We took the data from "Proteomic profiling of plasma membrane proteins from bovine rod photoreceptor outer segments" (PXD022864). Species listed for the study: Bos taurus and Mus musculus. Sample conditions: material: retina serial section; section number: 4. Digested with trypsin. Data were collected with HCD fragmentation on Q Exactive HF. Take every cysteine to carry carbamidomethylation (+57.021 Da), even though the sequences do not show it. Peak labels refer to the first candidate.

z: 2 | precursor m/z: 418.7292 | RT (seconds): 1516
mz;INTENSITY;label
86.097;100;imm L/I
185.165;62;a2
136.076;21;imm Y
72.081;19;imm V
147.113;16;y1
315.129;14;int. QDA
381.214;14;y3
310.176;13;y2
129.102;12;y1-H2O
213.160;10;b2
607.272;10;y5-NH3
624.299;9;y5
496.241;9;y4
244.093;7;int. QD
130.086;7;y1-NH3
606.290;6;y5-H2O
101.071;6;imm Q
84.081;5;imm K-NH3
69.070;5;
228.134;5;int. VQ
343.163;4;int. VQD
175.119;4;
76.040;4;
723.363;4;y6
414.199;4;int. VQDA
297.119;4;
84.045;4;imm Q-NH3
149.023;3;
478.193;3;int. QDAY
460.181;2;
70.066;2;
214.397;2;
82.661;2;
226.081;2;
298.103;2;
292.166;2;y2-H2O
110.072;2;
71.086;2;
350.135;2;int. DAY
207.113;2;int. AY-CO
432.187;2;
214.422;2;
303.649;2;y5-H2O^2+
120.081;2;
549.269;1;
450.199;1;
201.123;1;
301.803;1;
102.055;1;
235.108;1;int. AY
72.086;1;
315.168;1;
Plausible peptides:
1. IVQDAYK, 99%
Matched intensity: 88%
Bonds covered: 6 of 6
Source protein: NADP-dependent malic enzyme (Me1, P06801)
Residues: 517-523
Neutral mass: 835.444 Da